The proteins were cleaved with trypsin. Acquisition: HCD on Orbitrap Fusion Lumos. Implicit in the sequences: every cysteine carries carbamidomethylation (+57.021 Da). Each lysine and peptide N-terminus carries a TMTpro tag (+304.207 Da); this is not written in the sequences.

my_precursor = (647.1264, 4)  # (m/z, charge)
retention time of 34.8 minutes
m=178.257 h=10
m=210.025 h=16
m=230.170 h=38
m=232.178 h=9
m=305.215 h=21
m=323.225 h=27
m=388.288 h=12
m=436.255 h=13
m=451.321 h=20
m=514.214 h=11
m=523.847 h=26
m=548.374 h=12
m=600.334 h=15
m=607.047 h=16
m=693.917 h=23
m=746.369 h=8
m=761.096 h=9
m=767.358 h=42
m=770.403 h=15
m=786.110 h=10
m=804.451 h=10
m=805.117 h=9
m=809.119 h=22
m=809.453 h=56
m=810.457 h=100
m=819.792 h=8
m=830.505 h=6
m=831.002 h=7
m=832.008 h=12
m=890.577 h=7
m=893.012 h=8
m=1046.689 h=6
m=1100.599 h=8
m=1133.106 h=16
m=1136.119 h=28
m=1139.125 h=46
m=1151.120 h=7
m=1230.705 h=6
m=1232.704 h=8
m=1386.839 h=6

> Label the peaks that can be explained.
451.321 (y1 +K); 1046.689 (y3 +YK); 523.847 (y3^2); 693.917 (y6^2 +PQD); 607.047 (y7^3 +K); 436.255 (b1 +M); 767.358 (b4 +SED); 600.334 (b5^2 +K); 770.403 (b8^2 +PQD); 305.215 (intact tag)

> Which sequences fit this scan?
{"MSEDKPQDYKK": "99%"}